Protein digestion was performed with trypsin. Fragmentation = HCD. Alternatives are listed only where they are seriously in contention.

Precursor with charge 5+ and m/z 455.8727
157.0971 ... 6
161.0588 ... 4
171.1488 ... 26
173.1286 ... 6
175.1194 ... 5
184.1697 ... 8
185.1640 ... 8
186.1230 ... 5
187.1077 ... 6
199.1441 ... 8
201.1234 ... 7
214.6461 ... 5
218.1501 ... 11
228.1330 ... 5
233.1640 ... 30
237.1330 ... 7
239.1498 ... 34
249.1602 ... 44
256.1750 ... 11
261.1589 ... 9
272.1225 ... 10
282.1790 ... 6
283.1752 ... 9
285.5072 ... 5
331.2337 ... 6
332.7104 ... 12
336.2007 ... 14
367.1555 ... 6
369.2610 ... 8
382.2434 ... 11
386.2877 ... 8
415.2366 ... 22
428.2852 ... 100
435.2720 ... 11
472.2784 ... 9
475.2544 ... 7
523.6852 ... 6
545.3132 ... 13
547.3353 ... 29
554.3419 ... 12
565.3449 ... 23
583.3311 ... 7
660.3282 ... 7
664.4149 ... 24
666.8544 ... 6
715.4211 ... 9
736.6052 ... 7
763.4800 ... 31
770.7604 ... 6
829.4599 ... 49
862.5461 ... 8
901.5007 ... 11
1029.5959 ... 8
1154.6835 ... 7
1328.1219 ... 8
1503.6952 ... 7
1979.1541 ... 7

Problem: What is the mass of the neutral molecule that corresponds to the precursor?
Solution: (m/z − 1.00728) × 5 = 2274.327 Da.

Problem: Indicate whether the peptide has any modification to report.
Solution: Reportable modification: yes; oxidation on M7.

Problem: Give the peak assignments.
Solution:
mz,ion
171.1488,int. VV-CO
199.1441,int. VV
201.1234,y2-NH3
214.6461,y4^2
218.1501,y2
237.1330,int. VH
239.1498,b2-NH3
249.1602,b4^2
256.1750,b2
272.1225,int. PSS
282.1790,int. PLA
283.1752,y5^2
331.2337,y3
332.7104,y6^2
336.2007,int. VVH
369.2610,b3
382.2434,y7^2
428.2852,y4
435.2720,int. VVVH
554.3419,b5
565.3449,y5
664.4149,y6
763.4800,y7
862.5461,y8
901.5007,b8
1029.5959,b9

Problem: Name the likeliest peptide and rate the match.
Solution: VRLQGSM[Oxidation]LKPSSLVVVHPLAK
Conf.: firm, 99%

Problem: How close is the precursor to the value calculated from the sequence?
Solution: The expected m/z is 455.8722, making the error +1.1 ppm.

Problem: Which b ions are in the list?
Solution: b2, b3, b4, b5, b8 and b9.